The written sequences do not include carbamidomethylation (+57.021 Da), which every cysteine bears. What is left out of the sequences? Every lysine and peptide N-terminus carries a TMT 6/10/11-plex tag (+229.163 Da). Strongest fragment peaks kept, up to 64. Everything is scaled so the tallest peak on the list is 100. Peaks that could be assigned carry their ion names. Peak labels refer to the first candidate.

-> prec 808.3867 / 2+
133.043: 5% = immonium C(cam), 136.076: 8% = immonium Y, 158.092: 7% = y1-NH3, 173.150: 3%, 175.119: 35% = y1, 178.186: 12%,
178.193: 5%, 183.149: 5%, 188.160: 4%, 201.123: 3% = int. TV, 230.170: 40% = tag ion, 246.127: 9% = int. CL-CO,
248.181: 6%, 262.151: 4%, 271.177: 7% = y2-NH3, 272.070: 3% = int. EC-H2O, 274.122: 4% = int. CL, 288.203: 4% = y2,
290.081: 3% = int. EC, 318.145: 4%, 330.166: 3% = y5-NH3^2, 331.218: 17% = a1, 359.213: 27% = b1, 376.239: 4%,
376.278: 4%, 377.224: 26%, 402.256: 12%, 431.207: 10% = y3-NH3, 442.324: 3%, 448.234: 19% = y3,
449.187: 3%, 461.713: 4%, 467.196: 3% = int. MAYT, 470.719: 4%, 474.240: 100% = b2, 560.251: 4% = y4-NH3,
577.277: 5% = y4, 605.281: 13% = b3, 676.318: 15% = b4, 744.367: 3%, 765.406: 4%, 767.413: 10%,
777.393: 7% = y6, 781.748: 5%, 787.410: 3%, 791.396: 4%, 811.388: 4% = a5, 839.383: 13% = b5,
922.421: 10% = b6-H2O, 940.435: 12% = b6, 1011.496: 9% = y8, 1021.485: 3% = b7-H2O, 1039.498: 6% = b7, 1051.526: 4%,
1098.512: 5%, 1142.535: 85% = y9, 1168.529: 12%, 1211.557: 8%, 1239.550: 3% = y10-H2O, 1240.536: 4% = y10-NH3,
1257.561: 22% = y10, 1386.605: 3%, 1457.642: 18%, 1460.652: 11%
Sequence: EN(deam)MAYTVECLR [very high]
Precursor mass error: +0.2 ppm | Matched intensity: 73% | Bond coverage: 10 of 10 | Protein: Cytochrome b-c1 complex subunit 2, mitochondrial (UQCRC2, P22695) | Residues: 117-127 | Species: Homo sapiens | Observed mass: 1614.759 Da

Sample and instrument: Sample origin: Homo sapiens. Micro-dissected arteriolar rings lysed in urea/thiourea/CHAPS buffer, FASP tryptic digestion, TMT 10-plex labelling, pooled, high-pH reverse-phase offline fractionation, low-pH nano-LC-MS/MS with data-dependent top-15 HCD on Orbitrap. Digest: trypsin. How were the spectra acquired? On Q Exactive, using HCD.